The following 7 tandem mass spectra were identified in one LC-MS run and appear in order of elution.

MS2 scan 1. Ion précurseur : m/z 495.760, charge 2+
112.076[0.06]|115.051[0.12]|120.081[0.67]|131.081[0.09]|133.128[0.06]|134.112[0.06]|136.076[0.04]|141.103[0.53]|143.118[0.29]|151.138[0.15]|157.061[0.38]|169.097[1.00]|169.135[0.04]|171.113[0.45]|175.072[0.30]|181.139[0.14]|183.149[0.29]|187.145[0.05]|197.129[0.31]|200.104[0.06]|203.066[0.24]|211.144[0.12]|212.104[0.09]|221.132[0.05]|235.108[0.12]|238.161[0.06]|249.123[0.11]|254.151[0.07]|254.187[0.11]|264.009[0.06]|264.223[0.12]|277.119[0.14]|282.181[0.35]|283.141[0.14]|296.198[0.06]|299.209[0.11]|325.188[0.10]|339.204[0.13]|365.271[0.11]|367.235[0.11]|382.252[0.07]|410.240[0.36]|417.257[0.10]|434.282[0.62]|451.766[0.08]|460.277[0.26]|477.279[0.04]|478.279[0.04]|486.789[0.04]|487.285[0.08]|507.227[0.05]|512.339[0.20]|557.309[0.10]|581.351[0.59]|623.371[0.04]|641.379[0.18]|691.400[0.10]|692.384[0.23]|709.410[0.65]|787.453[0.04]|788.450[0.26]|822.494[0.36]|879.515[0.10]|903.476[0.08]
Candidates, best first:
- SDFEFTLK(+4) (confidence 99%)
Cleavages seen: 7 of 7
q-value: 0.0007
Order taken from the database: none
Peak labels:
112.076[0.06] n/a|115.051[0.12] n/a|120.081[0.67] imm F|131.081[0.09] n/a|133.128[0.06] y1-H2O|134.112[0.06] y1-NH3|136.076[0.04] n/a|141.103[0.53] n/a|143.118[0.29] n/a|151.138[0.15] y1|157.061[0.38] n/a|169.097[1.00] n/a|169.135[0.04] n/a|171.113[0.45] n/a|175.072[0.30] a2|181.139[0.14] n/a|183.149[0.29] n/a|187.145[0.05] n/a|197.129[0.31] n/a|200.104[0.06] n/a|203.066[0.24] b2|211.144[0.12] n/a|212.104[0.09] n/a|221.132[0.05] n/a|235.108[0.12] n/a|238.161[0.06] n/a|249.123[0.11] n/a|254.151[0.07] n/a|254.187[0.11] n/a|264.009[0.06] n/a|264.223[0.12] y2|277.119[0.14] n/a|282.181[0.35] n/a|283.141[0.14] n/a|296.198[0.06] n/a|299.209[0.11] n/a|325.188[0.10] n/a|339.204[0.13] n/a|365.271[0.11] y3|367.235[0.11] n/a|382.252[0.07] n/a|410.240[0.36] n/a|417.257[0.10] n/a|434.282[0.62] n/a|451.766[0.08] n/a|460.277[0.26] n/a|477.279[0.04] n/a|478.279[0.04] n/a|486.789[0.04] n/a|487.285[0.08] n/a|507.227[0.05] n/a|512.339[0.20] y4|557.309[0.10] n/a|581.351[0.59] n/a|623.371[0.04] y5-H2O|641.379[0.18] y5|691.400[0.10] n/a|692.384[0.23] n/a|709.410[0.65] n/a|787.453[0.04] n/a|788.450[0.26] y6|822.494[0.36] n/a|879.515[0.10] n/a|903.476[0.08] y7

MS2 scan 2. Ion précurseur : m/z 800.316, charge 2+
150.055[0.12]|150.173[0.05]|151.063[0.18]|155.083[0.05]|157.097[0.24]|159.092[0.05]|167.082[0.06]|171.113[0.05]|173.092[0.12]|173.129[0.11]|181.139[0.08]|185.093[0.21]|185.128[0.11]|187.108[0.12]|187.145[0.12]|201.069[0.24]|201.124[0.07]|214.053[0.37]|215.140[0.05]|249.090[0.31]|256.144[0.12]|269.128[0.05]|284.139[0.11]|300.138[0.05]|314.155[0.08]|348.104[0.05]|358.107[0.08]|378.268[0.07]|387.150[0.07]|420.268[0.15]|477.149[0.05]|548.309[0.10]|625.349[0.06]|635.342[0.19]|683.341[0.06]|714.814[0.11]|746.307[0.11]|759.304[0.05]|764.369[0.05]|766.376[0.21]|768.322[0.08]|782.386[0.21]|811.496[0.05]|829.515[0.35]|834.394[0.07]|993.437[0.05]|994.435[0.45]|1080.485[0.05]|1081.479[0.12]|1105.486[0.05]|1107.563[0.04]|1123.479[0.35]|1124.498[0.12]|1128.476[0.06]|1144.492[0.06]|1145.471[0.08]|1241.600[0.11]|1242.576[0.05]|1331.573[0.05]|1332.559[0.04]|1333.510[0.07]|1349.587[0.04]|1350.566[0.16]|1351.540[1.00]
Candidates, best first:
- TM[+15.9949]C[+125.0477]EC[+125.0477]MSSYLR[+10.0083] (confidence 90%)
Peak labels:
150.055[0.12] n/a|150.173[0.05] n/a|151.063[0.18] n/a|155.083[0.05] n/a|157.097[0.24] n/a|159.092[0.05] n/a|167.082[0.06] n/a|171.113[0.05] n/a|173.092[0.12] n/a|173.129[0.11] n/a|181.139[0.08] n/a|185.093[0.21] b2-CH4SO|185.128[0.11] y1|187.108[0.12] n/a|187.145[0.12] n/a|201.069[0.24] n/a|201.124[0.07] n/a|214.053[0.37] n/a|215.140[0.05] n/a|249.090[0.31] b2|256.144[0.12] n/a|269.128[0.05] n/a|284.139[0.11] n/a|300.138[0.05] n/a|314.155[0.08] n/a|348.104[0.05] n/a|358.107[0.08] n/a|378.268[0.07] n/a|387.150[0.07] n/a|420.268[0.15] n/a|477.149[0.05] b3|548.309[0.10] y4|625.349[0.06] n/a|635.342[0.19] y5|683.341[0.06] n/a|714.814[0.11] n/a|746.307[0.11] n/a|759.304[0.05] n/a|764.369[0.05] n/a|766.376[0.21] y6|768.322[0.08] n/a|782.386[0.21] n/a|811.496[0.05] n/a|829.515[0.35] n/a|834.394[0.07] n/a|993.437[0.05] n/a|994.435[0.45] y7|1080.485[0.05] n/a|1081.479[0.12] n/a|1105.486[0.05] y8-H2O|1107.563[0.04] n/a|1123.479[0.35] y8|1124.498[0.12] n/a|1128.476[0.06] n/a|1144.492[0.06] n/a|1145.471[0.08] n/a|1241.600[0.11] n/a|1242.576[0.05] n/a|1331.573[0.05] n/a|1332.559[0.04] n/a|1333.510[0.07] y9-H2O|1349.587[0.04] n/a|1350.566[0.16] n/a|1351.540[1.00] y9

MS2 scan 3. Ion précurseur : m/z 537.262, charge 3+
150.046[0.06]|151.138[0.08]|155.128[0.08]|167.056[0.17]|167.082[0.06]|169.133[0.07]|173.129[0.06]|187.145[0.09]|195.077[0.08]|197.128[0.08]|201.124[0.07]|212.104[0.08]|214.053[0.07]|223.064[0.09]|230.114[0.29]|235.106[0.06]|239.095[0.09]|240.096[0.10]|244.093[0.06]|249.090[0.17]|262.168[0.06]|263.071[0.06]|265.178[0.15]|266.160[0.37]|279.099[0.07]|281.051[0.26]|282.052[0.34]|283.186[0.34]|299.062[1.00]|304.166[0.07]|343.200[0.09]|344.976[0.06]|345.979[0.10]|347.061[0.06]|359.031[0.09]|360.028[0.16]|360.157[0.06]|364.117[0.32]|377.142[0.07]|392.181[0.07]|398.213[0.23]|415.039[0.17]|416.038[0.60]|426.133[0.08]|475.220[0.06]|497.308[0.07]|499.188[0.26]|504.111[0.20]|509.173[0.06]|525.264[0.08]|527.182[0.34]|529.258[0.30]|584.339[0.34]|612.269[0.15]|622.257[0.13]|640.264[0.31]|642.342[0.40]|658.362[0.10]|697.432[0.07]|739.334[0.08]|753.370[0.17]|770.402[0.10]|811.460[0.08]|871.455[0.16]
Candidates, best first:
- TM(ox)DYLVTQIMDQK(+8) (confidence 99%)
Cleavages seen: 11 of 12
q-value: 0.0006
Order taken from the database: T1-M2
Peak labels:
150.046[0.06] n/a|151.138[0.08] n/a|155.128[0.08] y1|167.056[0.17] n/a|167.082[0.06] n/a|169.133[0.07] n/a|173.129[0.06] n/a|187.145[0.09] n/a|195.077[0.08] n/a|197.128[0.08] n/a|201.124[0.07] n/a|212.104[0.08] n/a|214.053[0.07] n/a|223.064[0.09] n/a|230.114[0.29] n/a|235.106[0.06] n/a|239.095[0.09] n/a|240.096[0.10] n/a|244.093[0.06] n/a|249.090[0.17] b2|262.168[0.06] n/a|263.071[0.06] n/a|265.178[0.15] y2-H2O|266.160[0.37] y2-NH3|279.099[0.07] n/a|281.051[0.26] n/a|282.052[0.34] n/a|283.186[0.34] y2|299.062[1.00] n/a|304.166[0.07] n/a|343.200[0.09] TQI internal|344.976[0.06] n/a|345.979[0.10] n/a|347.061[0.06] n/a|359.031[0.09] n/a|360.028[0.16] n/a|360.157[0.06] IMD internal|364.117[0.32] b3|377.142[0.07] n/a|392.181[0.07] DYL internal|398.213[0.23] y3|415.039[0.17] n/a|416.038[0.60] n/a|426.133[0.08] M(ox)DY internal|475.220[0.06] n/a|497.308[0.07] n/a|499.188[0.26] a4|504.111[0.20] n/a|509.173[0.06] b4-H2O|525.264[0.08] n/a|527.182[0.34] b4|529.258[0.30] y4|584.339[0.34] n/a|612.269[0.15] a5|622.257[0.13] b5-H2O|640.264[0.31] b5|642.342[0.40] y5|658.362[0.10] n/a|697.432[0.07] n/a|739.334[0.08] b6|753.370[0.17] y6-NH3|770.402[0.10] y6|811.460[0.08] n/a|871.455[0.16] y7

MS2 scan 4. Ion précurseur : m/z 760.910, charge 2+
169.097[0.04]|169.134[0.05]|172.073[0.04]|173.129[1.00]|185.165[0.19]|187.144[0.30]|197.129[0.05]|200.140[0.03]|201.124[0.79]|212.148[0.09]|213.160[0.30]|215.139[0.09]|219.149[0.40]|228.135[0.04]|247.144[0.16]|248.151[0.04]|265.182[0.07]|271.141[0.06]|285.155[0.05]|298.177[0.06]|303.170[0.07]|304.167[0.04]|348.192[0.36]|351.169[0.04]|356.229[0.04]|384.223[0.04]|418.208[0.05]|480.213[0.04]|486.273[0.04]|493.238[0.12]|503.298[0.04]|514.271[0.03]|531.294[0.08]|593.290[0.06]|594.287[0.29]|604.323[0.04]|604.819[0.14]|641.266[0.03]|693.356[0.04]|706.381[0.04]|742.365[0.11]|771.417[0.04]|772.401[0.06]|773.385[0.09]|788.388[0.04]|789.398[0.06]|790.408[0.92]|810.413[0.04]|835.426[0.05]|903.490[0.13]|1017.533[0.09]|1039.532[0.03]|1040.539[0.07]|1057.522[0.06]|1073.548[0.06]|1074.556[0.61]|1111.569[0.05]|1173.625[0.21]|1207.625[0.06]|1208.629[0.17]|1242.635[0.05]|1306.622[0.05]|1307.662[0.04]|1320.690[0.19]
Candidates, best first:
- TVFVGNLPVTC[+125.0477]NK[+4.0251] (confidence 90%)
Peak labels:
169.097[0.04] n/a|169.134[0.05] PV-CO internal|172.073[0.04] GN internal|173.129[1.00] a2|185.165[0.19] n/a|187.144[0.30] n/a|197.129[0.05] PV internal|200.140[0.03] NL-CO internal|201.124[0.79] b2|212.148[0.09] n/a|213.160[0.30] n/a|215.139[0.09] n/a|219.149[0.40] VF-CO internal|228.135[0.04] NL internal|247.144[0.16] VF internal|248.151[0.04] y2-NH3|265.182[0.07] y2|271.141[0.06] VGN internal|285.155[0.05] GNL internal|298.177[0.06] PVT internal|303.170[0.07] n/a|304.167[0.04] FVG internal|348.192[0.36] b3|351.169[0.04] n/a|356.229[0.04] n/a|384.223[0.04] VGNL internal|418.208[0.05] FVGN internal|480.213[0.04] n/a|486.273[0.04] b5-H2O|493.238[0.12] y3|503.298[0.04] n/a|514.271[0.03] n/a|531.294[0.08] n/a|593.290[0.06] n/a|594.287[0.29] y4|604.323[0.04] n/a|604.819[0.14] n/a|641.266[0.03] n/a|693.356[0.04] y5|706.381[0.04] n/a|742.365[0.11] n/a|771.417[0.04] n/a|772.401[0.06] y6-H2O|773.385[0.09] y6-NH3|788.388[0.04] n/a|789.398[0.06] n/a|790.408[0.92] y6|810.413[0.04] n/a|835.426[0.05] n/a|903.490[0.13] y7|1017.533[0.09] y8|1039.532[0.03] n/a|1040.539[0.07] n/a|1057.522[0.06] y9-NH3|1073.548[0.06] n/a|1074.556[0.61] y9|1111.569[0.05] n/a|1173.625[0.21] y10|1207.625[0.06] n/a|1208.629[0.17] n/a|1242.635[0.05] n/a|1306.622[0.05] n/a|1307.662[0.04] n/a|1320.690[0.19] y11

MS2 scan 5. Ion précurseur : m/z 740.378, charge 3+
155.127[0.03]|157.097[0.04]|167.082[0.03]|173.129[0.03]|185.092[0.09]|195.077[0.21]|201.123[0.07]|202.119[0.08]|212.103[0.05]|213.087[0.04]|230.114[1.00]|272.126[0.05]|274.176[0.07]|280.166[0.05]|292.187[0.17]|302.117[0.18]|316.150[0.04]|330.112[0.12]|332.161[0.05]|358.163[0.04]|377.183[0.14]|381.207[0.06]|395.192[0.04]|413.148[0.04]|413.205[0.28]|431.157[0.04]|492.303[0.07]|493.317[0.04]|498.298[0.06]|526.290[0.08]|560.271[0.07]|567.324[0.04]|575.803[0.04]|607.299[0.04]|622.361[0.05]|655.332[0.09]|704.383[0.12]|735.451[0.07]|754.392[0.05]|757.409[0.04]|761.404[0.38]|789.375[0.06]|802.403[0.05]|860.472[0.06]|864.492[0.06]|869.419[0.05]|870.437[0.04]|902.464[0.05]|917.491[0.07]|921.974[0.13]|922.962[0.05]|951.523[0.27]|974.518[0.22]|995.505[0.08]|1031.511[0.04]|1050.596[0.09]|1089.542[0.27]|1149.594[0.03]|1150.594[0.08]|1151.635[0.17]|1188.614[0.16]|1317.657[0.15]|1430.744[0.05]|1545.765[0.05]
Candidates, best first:
- TQFPSLDIEVDGGVGPDTVHK(+8) (confidence 99%)
Cleavages seen: 15 of 20
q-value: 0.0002
Order taken from the database: T1-Q2, P4-L6, P16-D17, T18-V19
Peak labels:
155.127[0.03] y1|157.097[0.04] GV internal|167.082[0.03] PS-H2O internal|173.129[0.03] SL-CO internal|185.092[0.09] PS internal|195.077[0.21] n/a|201.123[0.07] SL internal|202.119[0.08] a2|212.103[0.05] b2-H2O|213.087[0.04] b2-NH3|230.114[1.00] b2|272.126[0.05] VDG internal|274.176[0.07] y2-H2O|280.166[0.05] n/a|292.187[0.17] y2|302.117[0.18] n/a|316.150[0.04] SLD internal|330.112[0.12] n/a|332.161[0.05] FPS internal|358.163[0.04] DIE internal|377.183[0.14] b3|381.207[0.06] y7++|395.192[0.04] n/a|413.148[0.04] n/a|413.205[0.28] PSLD internal|431.157[0.04] n/a|492.303[0.07] y4|493.317[0.04] n/a|498.298[0.06] n/a|526.290[0.08] PSLDI internal|560.271[0.07] n/a|567.324[0.04] n/a|575.803[0.04] n/a|607.299[0.04] n/a|622.361[0.05] n/a|655.332[0.09] PSLDIE internal|704.383[0.12] y6|735.451[0.07] n/a|754.392[0.05] n/a|757.409[0.04] n/a|761.404[0.38] y7|789.375[0.06] b7|802.403[0.05] n/a|860.472[0.06] y8|864.492[0.06] n/a|869.419[0.05] n/a|870.437[0.04] n/a|902.464[0.05] b8|917.491[0.07] y9|921.974[0.13] y18++|922.962[0.05] n/a|951.523[0.27] n/a|974.518[0.22] y10|995.505[0.08] y19++|1031.511[0.04] b9|1050.596[0.09] n/a|1089.542[0.27] y11|1149.594[0.03] n/a|1150.594[0.08] n/a|1151.635[0.17] n/a|1188.614[0.16] y12|1317.657[0.15] y13|1430.744[0.05] y14|1545.765[0.05] y15

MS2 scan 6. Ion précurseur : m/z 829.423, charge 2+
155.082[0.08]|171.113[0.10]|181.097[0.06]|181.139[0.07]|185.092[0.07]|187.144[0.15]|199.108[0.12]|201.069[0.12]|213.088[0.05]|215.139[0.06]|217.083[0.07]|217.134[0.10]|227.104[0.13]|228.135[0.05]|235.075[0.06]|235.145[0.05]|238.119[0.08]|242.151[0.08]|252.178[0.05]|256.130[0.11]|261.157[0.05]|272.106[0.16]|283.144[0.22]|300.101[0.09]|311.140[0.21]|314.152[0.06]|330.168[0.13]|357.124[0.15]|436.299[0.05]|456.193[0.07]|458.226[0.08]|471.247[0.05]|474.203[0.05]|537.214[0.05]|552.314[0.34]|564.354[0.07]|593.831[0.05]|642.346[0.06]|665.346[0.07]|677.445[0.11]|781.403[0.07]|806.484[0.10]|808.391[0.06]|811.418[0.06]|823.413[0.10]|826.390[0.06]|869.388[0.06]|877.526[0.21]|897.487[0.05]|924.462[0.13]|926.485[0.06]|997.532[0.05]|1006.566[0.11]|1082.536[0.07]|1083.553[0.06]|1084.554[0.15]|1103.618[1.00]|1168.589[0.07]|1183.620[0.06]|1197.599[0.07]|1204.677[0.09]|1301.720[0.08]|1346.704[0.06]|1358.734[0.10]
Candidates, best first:
- C[+125.0477]AGPTPEAELQALAR[+6.0201] (confidence 90%)
Peak labels:
155.082[0.08] GP internal|171.113[0.10] PT-CO internal|181.097[0.06] PT-H2O internal|181.139[0.07] y1|185.092[0.07] n/a|187.144[0.15] n/a|199.108[0.12] PT internal|201.069[0.12] a1|213.088[0.05] n/a|215.139[0.06] n/a|217.083[0.07] n/a|217.134[0.10] n/a|227.104[0.13] PE internal|228.135[0.05] n/a|235.075[0.06] n/a|235.145[0.05] n/a|238.119[0.08] GPT-H2O internal|242.151[0.08] LQ internal|252.178[0.05] y2|256.130[0.11] GPT internal|261.157[0.05] n/a|272.106[0.16] a2|283.144[0.22] n/a|300.101[0.09] b2|311.140[0.21] n/a|314.152[0.06] n/a|330.168[0.13] n/a|357.124[0.15] b3|436.299[0.05] y4|456.193[0.07] n/a|458.226[0.08] n/a|471.247[0.05] n/a|474.203[0.05] n/a|537.214[0.05] b5-H2O|552.314[0.34] y10++|564.354[0.07] y5|593.831[0.05] y11-H2O++|642.346[0.06] y12-H2O++|665.346[0.07] n/a|677.445[0.11] y6|781.403[0.07] n/a|806.484[0.10] y7|808.391[0.06] n/a|811.418[0.06] n/a|823.413[0.10] n/a|826.390[0.06] n/a|869.388[0.06] n/a|877.526[0.21] y8|897.487[0.05] n/a|924.462[0.13] n/a|926.485[0.06] n/a|997.532[0.05] n/a|1006.566[0.11] y9|1082.536[0.07] n/a|1083.553[0.06] n/a|1084.554[0.15] n/a|1103.618[1.00] y10|1168.589[0.07] n/a|1183.620[0.06] n/a|1197.599[0.07] n/a|1204.677[0.09] y11|1301.720[0.08] y12|1346.704[0.06] n/a|1358.734[0.10] y13

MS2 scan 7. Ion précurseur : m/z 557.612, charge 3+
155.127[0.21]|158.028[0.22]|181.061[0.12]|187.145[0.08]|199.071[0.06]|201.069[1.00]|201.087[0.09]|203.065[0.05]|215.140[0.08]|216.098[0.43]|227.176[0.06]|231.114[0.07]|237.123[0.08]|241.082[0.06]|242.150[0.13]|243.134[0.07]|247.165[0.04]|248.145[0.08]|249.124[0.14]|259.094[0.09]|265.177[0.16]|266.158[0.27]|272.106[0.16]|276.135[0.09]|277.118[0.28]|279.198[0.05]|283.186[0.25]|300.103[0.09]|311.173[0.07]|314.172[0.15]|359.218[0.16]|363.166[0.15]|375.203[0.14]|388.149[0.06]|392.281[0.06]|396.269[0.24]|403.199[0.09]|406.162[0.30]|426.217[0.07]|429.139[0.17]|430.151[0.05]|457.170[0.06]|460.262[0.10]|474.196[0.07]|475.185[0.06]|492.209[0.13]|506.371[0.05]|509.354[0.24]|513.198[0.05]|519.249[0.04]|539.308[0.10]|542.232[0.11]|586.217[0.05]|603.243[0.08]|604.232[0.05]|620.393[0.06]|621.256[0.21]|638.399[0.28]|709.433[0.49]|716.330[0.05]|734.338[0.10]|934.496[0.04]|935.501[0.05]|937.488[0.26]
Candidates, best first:
- SQFEELC[+125.0477]AELLQK[+8.0142] (confidence 90%)
Peak labels:
155.127[0.21] y1|158.028[0.22] n/a|181.061[0.12] n/a|187.145[0.08] n/a|199.071[0.06] b2-NH3|201.069[1.00] n/a|201.087[0.09] AE internal|203.065[0.05] n/a|215.140[0.08] EL-CO internal|216.098[0.43] b2|227.176[0.06] LL internal|231.114[0.07] n/a|237.123[0.08] n/a|241.082[0.06] EE-H2O internal|242.150[0.13] LQ internal|243.134[0.07] EL internal|247.165[0.04] n/a|248.145[0.08] n/a|249.124[0.14] FE-CO internal|259.094[0.09] EE internal|265.177[0.16] y2-H2O|266.158[0.27] y2-NH3|272.106[0.16] C[+125.0477]A-CO internal|276.135[0.09] QF internal|277.118[0.28] FE internal|279.198[0.05] n/a|283.186[0.25] y2|300.103[0.09] C[+125.0477]A internal|311.173[0.07] n/a|314.172[0.15] AEL internal|359.218[0.16] n/a|363.166[0.15] b3|375.203[0.14] n/a|388.149[0.06] FEE-H2O internal|392.281[0.06] n/a|396.269[0.24] y3|403.199[0.09] n/a|406.162[0.30] FEE internal|426.217[0.07] n/a|429.139[0.17] n/a|430.151[0.05] n/a|457.170[0.06] n/a|460.262[0.10] n/a|474.196[0.07] b4-H2O|475.185[0.06] b4-NH3|492.209[0.13] b4|506.371[0.05] n/a|509.354[0.24] y4|513.198[0.05] n/a|519.249[0.04] FEEL internal|539.308[0.10] n/a|542.232[0.11] ELC[+125.0477]A internal|586.217[0.05] n/a|603.243[0.08] b5-H2O|604.232[0.05] b5-NH3|620.393[0.06] y5-H2O|621.256[0.21] b5|638.399[0.28] y5|709.433[0.49] y6|716.330[0.05] b6-H2O|734.338[0.10] b6|934.496[0.04] n/a|935.501[0.05] n/a|937.488[0.26] y7

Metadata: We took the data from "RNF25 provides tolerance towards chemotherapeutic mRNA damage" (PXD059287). Species sampled: Homo sapiens. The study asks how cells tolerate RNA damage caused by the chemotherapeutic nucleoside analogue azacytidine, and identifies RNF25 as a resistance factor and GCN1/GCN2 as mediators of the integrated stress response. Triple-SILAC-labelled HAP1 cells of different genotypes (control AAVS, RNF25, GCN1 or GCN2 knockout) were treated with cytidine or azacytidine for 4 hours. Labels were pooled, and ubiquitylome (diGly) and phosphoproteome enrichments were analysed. Sample details: strain: HAP1; material: cells; dose: 5 µM; time: 4 hours; extract: diGly (ubiquitin remnant) peptide enrichment. Cleavage enzyme: trypsin. The fragmentation method was HCD, and the measurements were made on Q Exactive Plus.